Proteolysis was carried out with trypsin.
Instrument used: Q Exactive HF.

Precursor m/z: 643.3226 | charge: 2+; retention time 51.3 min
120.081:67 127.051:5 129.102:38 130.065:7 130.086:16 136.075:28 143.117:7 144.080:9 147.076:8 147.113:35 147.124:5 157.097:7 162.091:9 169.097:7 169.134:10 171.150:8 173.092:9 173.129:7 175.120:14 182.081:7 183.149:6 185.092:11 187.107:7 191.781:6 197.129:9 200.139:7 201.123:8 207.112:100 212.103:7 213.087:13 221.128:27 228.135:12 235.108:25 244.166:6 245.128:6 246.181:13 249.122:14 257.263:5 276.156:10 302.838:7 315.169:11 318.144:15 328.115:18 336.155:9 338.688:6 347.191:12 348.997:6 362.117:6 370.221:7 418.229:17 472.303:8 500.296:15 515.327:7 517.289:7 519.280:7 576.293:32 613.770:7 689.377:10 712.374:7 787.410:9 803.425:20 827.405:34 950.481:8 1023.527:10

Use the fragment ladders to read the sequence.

Neutral precursor mass: 1284.631 Da, from m/z 643.3226 at charge 2+.

Stepping through the y ions from the C-terminus, beginning from water plus a proton (19.018):
y1 147.113: +128.095 = K
y2 276.156: +129.043 = E
y3 347.191: +71.035 = A
y4 418.229: +71.038 = A
y5 519.280: +101.051 = T
y6 576.293: +57.013 = G
y7 689.377: +113.084 = L/I
y8 803.425: +114.048 = N
y9 950.481: +147.056 = F
The whole peptide (MH+) lies 335.16 above the last y ion, matching residues not identified by this step

b ladder (N-terminus first), start = proton (1.007):
b2 235.108: +234.101 = a gap that could be A + Y, or F + S, or H + P
b3 336.155: +101.047 = T

That gives [234.101]TFNLGTAAEK; these steps do not settle the rest. L stands for leucine or isoleucine, which have the same mass.

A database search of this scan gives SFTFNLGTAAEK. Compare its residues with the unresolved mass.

SF accounts for the 234.101 gap (calc. 234.100).
Its calculated mass is 1284.635 Da, and the precursor gives 1284.631.

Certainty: confident
Marked peaks:
m/z 147.113: y1
m/z 276.156: y2
m/z 347.191: y3
m/z 418.229: y4
m/z 519.280: y5
m/z 576.293: y6
m/z 689.377: y7
m/z 803.425: y8
m/z 950.481: y9
m/z 235.108: b2
m/z 336.155: b3
m/z 129.102: y1-H2O
m/z 130.086: y1-NH3
m/z 318.144: b3-H2O
m/z 207.112: a2
m/z 173.092: int TA
m/z 200.139: int NL-CO
m/z 221.128: int FT-CO
m/z 228.135: int NL
m/z 249.122: int FT
m/z 120.081: imm F